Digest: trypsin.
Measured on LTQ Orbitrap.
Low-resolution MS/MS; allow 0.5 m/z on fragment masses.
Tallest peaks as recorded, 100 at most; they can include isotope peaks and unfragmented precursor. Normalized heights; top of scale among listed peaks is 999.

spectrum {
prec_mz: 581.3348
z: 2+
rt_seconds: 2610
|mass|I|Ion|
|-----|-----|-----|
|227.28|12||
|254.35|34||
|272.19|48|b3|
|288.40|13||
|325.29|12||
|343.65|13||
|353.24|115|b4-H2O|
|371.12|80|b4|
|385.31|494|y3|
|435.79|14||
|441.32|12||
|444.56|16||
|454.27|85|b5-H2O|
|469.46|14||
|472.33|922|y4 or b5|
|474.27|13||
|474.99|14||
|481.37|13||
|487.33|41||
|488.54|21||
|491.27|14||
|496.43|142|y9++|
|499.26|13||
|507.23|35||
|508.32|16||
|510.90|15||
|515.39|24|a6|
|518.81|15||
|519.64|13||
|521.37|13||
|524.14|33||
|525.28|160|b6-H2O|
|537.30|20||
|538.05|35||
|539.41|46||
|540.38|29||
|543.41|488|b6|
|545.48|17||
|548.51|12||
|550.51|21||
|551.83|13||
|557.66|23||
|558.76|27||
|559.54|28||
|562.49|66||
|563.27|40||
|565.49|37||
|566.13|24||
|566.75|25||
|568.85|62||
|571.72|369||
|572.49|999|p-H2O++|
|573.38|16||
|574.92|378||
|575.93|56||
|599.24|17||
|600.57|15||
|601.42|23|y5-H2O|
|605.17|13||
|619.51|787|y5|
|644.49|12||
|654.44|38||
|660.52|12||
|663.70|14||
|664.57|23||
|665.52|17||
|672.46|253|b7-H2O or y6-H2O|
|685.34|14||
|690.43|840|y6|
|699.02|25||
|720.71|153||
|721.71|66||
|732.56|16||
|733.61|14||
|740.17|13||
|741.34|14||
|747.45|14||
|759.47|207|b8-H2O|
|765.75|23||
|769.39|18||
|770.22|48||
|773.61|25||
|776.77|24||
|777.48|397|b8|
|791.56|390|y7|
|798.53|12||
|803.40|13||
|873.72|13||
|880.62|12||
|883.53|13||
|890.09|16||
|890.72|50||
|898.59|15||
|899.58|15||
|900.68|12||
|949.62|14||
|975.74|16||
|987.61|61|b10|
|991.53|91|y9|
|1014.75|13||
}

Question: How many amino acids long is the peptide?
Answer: 11 residues long.

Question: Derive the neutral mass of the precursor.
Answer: The calculation (m/z − 1.00728) × 2 returns 1160.655 Da.

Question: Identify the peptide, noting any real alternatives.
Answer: GITVTAFSPLR
Assignment confidence: 99%
Lower-ranked matches: none close

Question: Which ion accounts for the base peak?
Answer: m/z 572.49 is assigned as p-H2O++, that is, the whole peptide after loss of water.

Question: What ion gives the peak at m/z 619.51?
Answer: You are looking at y5 at m/z 619.51, which corresponds to the last 5 residues (FSPLR), charge 1+.